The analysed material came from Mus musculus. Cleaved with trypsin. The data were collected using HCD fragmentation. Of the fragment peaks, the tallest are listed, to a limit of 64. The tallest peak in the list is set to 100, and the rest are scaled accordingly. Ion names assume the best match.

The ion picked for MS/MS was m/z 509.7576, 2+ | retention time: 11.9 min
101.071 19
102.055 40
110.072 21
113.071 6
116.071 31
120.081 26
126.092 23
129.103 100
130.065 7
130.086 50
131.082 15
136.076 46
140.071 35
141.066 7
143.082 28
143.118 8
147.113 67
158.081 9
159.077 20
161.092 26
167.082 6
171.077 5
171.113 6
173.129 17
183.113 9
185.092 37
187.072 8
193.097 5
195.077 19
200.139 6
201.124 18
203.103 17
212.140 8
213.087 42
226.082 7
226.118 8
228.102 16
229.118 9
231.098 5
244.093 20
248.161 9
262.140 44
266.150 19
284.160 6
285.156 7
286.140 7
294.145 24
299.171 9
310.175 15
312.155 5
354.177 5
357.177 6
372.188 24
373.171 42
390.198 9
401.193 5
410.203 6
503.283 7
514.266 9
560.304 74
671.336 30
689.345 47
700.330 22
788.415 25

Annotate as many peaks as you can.
101.071 -> immonium Q, 102.055 -> a1, 129.103 -> y1-H2O, 130.086 -> y1-NH3, 143.118 -> internal-GL-CO, 147.113 -> y1, 159.077 -> internal-EG-CO, 171.113 -> internal-GL, 173.129 -> internal-TV-CO, 183.113 -> internal-TV-H2O, 187.072 -> internal-EG, 201.124 -> internal-TV, 203.103 -> a2, 213.087 -> b2-H2O, 229.118 -> internal-VE, 231.098 -> b2, 244.093 -> internal-QD, 262.140 -> y2, 286.140 -> internal-VEG, 299.171 -> internal-GLQ, 312.155 -> b3-H2O, 357.177 -> internal-LQD, 372.188 -> y3-H2O, 373.171 -> y3-NH3, 390.198 -> y3, 503.283 -> y4, 560.304 -> y5, 671.336 -> y6-H2O, 689.345 -> y6, 788.415 -> y7

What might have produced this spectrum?
ETVEGLQDK
Chance of being right: 99%
Alternatives: none found